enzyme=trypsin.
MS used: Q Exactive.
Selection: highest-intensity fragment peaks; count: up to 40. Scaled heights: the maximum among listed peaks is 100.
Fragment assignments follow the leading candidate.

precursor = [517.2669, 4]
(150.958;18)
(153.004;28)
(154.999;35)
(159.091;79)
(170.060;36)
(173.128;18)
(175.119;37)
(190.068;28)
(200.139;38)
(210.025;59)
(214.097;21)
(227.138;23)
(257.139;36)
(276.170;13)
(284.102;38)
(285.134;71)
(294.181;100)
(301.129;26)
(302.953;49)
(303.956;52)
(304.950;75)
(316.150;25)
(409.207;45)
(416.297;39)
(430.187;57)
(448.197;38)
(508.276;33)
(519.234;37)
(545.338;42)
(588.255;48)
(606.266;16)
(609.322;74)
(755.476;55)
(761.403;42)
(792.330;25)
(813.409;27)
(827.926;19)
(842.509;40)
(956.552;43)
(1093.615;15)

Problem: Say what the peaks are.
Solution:
175.119 y1
416.297 y3
545.338 y4
755.476 y6
842.509 y7
956.552 y8
1093.615 y9
761.403 y13²⁺
301.129 b2
200.139 y3-NH3²⁺
284.102 b2-NH3
159.091 immonium W

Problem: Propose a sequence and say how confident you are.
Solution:
  WNIMGLEEHNSPLELKR, probability 99%

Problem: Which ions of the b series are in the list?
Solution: b2.